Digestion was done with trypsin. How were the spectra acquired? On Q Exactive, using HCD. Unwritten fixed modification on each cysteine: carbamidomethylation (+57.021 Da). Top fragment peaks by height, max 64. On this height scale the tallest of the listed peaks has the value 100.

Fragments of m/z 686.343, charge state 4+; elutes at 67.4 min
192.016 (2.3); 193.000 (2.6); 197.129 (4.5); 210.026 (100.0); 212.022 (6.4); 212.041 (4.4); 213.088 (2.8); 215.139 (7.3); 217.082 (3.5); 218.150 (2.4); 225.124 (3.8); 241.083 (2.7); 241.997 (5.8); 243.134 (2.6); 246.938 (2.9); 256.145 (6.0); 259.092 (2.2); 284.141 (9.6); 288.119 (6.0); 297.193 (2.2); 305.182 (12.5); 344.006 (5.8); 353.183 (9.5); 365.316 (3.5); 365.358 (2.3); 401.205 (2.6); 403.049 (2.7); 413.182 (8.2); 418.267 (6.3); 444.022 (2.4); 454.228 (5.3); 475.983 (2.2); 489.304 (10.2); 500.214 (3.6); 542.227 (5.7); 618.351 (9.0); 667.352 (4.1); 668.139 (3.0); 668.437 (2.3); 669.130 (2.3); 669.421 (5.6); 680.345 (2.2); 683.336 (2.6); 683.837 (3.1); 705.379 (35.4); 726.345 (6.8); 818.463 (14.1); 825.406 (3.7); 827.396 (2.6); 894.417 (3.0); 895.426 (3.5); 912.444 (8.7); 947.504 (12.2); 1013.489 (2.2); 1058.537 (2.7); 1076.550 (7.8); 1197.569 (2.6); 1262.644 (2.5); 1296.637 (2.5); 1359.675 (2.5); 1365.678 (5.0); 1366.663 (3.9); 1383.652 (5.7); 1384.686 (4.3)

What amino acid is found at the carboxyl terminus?
K = lysine.

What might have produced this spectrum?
{"ELQTPAKENGEVSPWEELSEALSAK": 0.99}

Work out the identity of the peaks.
215.139 a2; 217.082 int(SE); 218.150 y2; 225.124 b2-H2O; 241.083 int(EE-H2O); 243.134 b2; 256.145 int(PW-CO); 259.092 int(EE); 284.141 int(PW); 288.119 int(SEA); 297.193 int(PAK); 305.182 y3; 353.183 b3-H2O; 401.205 int(LSEA); 413.182 int(PWE); 418.267 y4; 454.228 b4-H2O; 489.304 y5; 500.214 int(SPWE); 542.227 int(PWEE); 618.351 y6; 680.345 y12^2+; 683.336 b13-H2O^2+; 683.837 b13-NH3^2+; 705.379 y7; 818.463 y8; 947.504 y9; 1058.537 y10-H2O; 1076.550 y10; 1197.569 b11; 1296.637 b12; 1359.675 y12; 1365.678 b13-H2O; 1366.663 b13-NH3